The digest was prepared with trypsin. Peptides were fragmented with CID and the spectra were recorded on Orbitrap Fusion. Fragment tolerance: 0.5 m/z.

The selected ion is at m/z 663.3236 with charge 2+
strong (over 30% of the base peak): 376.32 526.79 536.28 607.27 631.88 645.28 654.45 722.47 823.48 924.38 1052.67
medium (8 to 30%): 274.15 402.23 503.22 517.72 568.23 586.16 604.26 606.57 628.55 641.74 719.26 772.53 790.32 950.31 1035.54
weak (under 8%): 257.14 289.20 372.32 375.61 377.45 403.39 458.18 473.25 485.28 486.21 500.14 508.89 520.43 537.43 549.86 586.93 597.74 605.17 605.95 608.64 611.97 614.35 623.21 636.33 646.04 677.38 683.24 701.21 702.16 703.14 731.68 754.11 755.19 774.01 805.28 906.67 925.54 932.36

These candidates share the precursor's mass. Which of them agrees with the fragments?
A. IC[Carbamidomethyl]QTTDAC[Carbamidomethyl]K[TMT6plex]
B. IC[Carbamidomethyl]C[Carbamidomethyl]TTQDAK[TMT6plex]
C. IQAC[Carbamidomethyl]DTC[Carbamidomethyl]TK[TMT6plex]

Choice A (IC[Carbamidomethyl]QTTDAC[Carbamidomethyl]K[TMT6plex]). How many b and y ions does each candidate match? 16 for A, 7 for B and 4 for C.

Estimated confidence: 0.99
Peak identities:
b2: 274.15
y1: 376.32
y1 iso1: 377.45
b3: 402.23
b3 iso1: 403.39
b4-18: 485.28
b4: 503.22
y7-18^2: 517.72
y7^2: 526.79
y2: 536.28
y2 iso1: 537.43
b5-18: 586.16
b5: 604.26
b5 iso1: 605.17
y3: 607.27
p-18^2: 654.45
b6-18: 701.21
b6: 719.26
y4: 722.47
b7: 790.32
y5: 823.48
y6: 924.38
y6 iso1: 925.54
b8-18: 932.36
b8: 950.31
y7-17: 1035.54
y7: 1052.67